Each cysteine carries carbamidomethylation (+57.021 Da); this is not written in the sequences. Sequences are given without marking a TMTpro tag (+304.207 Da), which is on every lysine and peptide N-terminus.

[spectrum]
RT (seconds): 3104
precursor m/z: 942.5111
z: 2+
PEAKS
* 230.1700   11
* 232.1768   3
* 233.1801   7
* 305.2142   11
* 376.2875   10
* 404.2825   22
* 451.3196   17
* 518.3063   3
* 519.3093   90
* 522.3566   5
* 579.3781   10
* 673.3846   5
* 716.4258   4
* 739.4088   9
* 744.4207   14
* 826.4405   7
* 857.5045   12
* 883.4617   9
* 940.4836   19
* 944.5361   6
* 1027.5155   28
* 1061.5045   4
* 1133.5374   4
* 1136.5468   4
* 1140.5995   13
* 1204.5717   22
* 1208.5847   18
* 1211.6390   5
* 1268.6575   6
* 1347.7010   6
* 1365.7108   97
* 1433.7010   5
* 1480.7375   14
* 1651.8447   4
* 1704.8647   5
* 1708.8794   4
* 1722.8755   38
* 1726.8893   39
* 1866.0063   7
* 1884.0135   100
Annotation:
305.21,intact tag
376.29,a1
404.28,b1
451.32,y1
519.31,b2
522.36,y2
579.38,y3
673.38,b4
716.43,a5
739.41,y4
744.42,b5
826.44,y5
857.50,b6
883.46,y6
940.48,y7
944.54,b7
1027.52,y8
1140.60,y9
1211.64,y10
1268.66,y11
1347.70,y12-H2O
1365.71,y12
1433.70,b13
1480.74,y13
1884.01,parent
First choice: VDPGALSGGSCGAK
ID confidence: confident
Also possible: none in contention
Bonds covered: 13 of 13
Neutral mass: 1883.008 Da

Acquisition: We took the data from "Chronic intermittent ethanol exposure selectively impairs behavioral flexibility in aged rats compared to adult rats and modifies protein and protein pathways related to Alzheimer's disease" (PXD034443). Source organism: Rattus norvegicus. Conditions of this sample: material: hippocampus; time: aged (70 weeks old at start); tmt mix: ethanol gavage and water gavage rats; fraction: 17. Digest: trypsin. For these measurements the instrument was Q Exactive HF.